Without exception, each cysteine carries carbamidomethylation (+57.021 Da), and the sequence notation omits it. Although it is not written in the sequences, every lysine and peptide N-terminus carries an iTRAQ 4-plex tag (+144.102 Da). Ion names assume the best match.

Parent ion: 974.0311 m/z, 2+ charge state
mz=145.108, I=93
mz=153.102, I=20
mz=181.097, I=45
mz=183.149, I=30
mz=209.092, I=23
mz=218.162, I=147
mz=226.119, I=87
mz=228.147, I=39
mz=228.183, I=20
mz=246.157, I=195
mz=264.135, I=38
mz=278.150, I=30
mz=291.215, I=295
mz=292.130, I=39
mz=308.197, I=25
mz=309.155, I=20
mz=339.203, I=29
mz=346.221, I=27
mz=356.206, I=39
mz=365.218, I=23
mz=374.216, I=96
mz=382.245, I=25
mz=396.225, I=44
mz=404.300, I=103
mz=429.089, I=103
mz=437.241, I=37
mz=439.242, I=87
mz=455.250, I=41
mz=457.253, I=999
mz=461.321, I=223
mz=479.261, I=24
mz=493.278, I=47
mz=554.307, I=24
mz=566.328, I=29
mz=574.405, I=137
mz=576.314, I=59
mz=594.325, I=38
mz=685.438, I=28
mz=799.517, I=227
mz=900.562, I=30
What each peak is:
291.215 y1 +K
404.300 y2 +L
461.321 y3 +G
574.405 y4 +L
799.517 y6 +PQ
900.562 y7 +T
246.157 b1 +T
374.216 b2 +Q
685.438 y5-NH3
356.206 b2-H2O
457.253 b3-H3PO4
554.307 b4-H3PO4
218.162 a1
346.221 a2
226.119 internal PQ
308.197 internal PPL
339.203 internal PQL
365.218 internal PPLG
396.225 internal PLGQ
493.278 internal PPLGQ
594.325 internal PPLGQT
145.108 whole tag
Call: TQT[Phospho]PPLGQTPQLGLK
P(correct): 0.99
Modifications: phosphorylation on T3 | Formula: C78[13C]6H144N21[15N]2O27P | Theoretical neutral mass: 1946.0482 Da | Error: -0.3 ppm | Explained intensity: 81% | Cleavages seen: 8 of 14 | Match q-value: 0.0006 | From protein: Eukaryotic translation initiation factor 4 gamma 2 (EIF4G2, P78344) | Observed mass: 1946.048 Da | Residues whose order the peaks leave open: T3-Q8, P10-Q11

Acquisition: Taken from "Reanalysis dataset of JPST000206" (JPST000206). Sample organism: Homo sapiens. Sample details: strain: HCT116; material: cells; extract: IMAC phosphopeptide enrichment; itraq mix: metastatic clone (116, 117) and non-metastatic parent clone (114, 115). Proteins were cut into peptides with trypsin. MS/MS acquired on LTQ Orbitrap Velos.